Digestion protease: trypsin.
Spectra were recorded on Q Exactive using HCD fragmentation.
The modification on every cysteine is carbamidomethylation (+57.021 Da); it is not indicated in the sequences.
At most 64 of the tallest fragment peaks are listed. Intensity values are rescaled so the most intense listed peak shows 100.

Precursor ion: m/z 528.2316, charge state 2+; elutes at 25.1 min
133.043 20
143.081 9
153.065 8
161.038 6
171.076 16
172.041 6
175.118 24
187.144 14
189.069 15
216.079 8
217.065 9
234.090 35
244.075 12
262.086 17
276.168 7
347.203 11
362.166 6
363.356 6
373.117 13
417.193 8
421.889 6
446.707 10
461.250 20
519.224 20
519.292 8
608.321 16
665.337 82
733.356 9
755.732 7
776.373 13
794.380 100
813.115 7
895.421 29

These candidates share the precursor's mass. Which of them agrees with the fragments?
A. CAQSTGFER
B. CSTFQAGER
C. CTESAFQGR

CTESAFQGR, listed as C. The b and y ion matches total 2 for A, 2 for B and 5 for C.

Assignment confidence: high, 98%
Peak labels: a1 (133.043); y1 (175.118); a2 (234.090); b2-H2O (244.075); b2 (262.086); b3-H2O (373.117); precursor-H2O^2 (519.224); y6 (665.337); y7-H2O (776.373); y7 (794.380); y8 (895.421)